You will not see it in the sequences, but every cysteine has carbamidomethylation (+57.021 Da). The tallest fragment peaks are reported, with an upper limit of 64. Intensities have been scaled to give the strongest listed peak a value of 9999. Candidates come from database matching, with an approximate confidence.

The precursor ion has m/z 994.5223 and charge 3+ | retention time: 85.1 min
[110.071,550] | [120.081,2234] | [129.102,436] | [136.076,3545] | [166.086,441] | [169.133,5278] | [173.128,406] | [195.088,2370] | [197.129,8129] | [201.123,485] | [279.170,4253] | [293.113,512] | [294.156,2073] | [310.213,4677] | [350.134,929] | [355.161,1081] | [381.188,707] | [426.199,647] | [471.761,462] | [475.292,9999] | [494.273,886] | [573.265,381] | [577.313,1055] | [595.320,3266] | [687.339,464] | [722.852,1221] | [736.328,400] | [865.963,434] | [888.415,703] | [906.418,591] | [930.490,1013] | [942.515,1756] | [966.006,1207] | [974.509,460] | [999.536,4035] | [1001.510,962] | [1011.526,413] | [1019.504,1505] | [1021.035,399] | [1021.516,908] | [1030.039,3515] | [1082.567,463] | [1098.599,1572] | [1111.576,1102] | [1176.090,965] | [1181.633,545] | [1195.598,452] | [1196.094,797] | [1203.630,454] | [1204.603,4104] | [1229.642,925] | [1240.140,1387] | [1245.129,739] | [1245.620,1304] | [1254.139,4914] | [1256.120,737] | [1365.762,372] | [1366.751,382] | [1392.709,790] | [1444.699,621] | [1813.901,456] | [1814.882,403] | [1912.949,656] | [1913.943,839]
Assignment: GHVSLTPTFAAVLAHIDEAQYEGVPVLF [near certain]
Mods: none
Monoisotopic mass: 2980.5335 Da
Observed mass: 2980.545 Da
Cleavage: one end was not made by the enzyme
Order not fixed by the main ion series: G1-H2, P7-A10, L13-A14, H15-D17, P25-V26
Peak identities: 110.07 immonium H, 120.08 immonium F, 136.08 immonium Y, 166.09 y1, 169.13 int(VP-CO), 173.13 int(SL-CO), 195.09 b2, 197.13 int(VP), 201.12 int(SL), 279.17 y2, 293.11 int(YE), 294.16 b3, 310.21 int(PVL), 350.13 int(YEG), 381.19 b4, 475.29 y4, 494.27 b5, 577.31 b6-H2O, 595.32 b6, 865.96 b17++, 930.49 b18++, 966.01 b19++, 1011.53 b10, 1021.04 b20-H2O++, 1030.04 b20++, 1082.57 b11, 1111.58 b21++, 1176.09 b22++, 1181.63 b12, 1195.60 b23-H2O++, 1196.09 b23-NH3++, 1204.60 b23++, 1245.13 b24-H2O++, 1245.62 b24-NH3++, 1254.14 b24++, 1365.76 b14

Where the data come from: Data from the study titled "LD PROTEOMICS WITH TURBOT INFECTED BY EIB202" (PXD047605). The biological source of the sample is Scophthalmus maximus. The sample: material: liver lipid droplets; time: 48 hours post-injection; treatment: PBS injection (control). Digestion enzyme: trypsin. Mass spectrometer Q Exactive HF, fragmentation HCD.